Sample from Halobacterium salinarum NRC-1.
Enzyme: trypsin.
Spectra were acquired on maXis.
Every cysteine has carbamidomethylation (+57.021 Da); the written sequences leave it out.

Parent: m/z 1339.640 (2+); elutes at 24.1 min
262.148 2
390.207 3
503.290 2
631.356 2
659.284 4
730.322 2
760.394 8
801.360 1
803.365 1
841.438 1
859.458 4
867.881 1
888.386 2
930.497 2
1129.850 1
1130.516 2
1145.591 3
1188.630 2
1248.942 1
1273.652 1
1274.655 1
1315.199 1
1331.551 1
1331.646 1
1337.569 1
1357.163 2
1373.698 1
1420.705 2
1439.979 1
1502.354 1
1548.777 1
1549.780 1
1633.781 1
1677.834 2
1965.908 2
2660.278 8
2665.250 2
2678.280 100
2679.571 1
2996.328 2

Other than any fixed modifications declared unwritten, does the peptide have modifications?
None.

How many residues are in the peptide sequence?
Number of residues: 24.

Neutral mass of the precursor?
The m/z less the proton mass (1.00728), all multiplied by 2, is 2677.265 Da.

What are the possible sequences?
  ESAEEIAASLEQFQNTAVEQLQSR [high]

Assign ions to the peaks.
y2 262.15, y3 390.21, y4 503.29, y5 631.36, b6 659.28, b7 730.32, y6 760.39, b8 801.36, y7-H2O 841.44, y7 859.46, b9 888.39, y8 930.50, b11 1130.52, y10 1145.59, y11 1273.65, y11 isotope 1274.66, y12 1420.71, y13 1548.78, y13 isotope 1549.78, y14 1677.83, precursor 2678.28

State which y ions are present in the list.
y2, y3, y4, y5, y6, y7, y8, y10, y11, y12, y13 and y14.

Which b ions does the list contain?
b6, b7, b8, b9 and b11.

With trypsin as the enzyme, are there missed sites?
No missed cleavages.

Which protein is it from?
Sensory rhodopsin I transducer (htr1, P0DMI3), residues 481 to 504.